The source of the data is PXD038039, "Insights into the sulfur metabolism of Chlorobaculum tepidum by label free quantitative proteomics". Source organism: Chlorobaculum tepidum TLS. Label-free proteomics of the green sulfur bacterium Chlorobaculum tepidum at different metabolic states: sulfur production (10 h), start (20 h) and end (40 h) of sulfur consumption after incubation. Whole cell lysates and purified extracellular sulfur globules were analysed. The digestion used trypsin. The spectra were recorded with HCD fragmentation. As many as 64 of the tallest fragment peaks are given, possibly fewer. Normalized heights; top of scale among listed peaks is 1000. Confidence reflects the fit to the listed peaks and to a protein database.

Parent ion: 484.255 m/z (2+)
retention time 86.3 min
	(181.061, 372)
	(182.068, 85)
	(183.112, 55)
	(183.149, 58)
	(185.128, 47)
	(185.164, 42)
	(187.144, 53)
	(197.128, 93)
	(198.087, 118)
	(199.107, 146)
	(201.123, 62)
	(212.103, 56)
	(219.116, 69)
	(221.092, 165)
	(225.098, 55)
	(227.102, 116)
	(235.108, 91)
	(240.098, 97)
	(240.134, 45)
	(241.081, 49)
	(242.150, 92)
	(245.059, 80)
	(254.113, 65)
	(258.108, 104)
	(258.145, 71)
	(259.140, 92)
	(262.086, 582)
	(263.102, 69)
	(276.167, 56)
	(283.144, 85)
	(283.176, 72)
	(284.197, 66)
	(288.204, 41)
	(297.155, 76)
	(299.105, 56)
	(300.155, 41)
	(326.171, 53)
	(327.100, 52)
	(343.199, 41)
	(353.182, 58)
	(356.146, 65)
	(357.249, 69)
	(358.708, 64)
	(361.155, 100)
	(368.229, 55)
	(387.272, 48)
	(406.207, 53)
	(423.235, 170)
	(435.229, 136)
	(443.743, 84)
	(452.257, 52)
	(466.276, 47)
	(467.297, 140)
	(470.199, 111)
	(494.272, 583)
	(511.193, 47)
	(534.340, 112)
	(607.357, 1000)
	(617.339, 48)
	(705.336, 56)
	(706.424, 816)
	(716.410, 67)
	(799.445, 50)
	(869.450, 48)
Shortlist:
#1 NM(+15.99)VLAFTR, probability 99%
Mods: oxidation on M2 | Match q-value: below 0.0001 | Protein match: diguanylate cyclase (CT1105, Q8KDE7) | Organism: Chlorobaculum tepidum | Precursor neutral mass: 966.495 Da | Stretches of unproven order: N1-M2, T7-R8
Peak labels: 276.167: y(2); 423.235: y(3); 494.272: y(4); 607.357: y(5); 706.424: y(6); 262.086: b(2); 361.155: b(3); 259.140: y(2)-NH3; 406.207: y(3)-NH3; 198.087: b(2)-CH4SO; 245.059: b(2)-NH3; 297.155: b(3)-CH4SO; 452.257: prec-CH4SO++; 185.128: internal-LA; 284.197: internal-VLA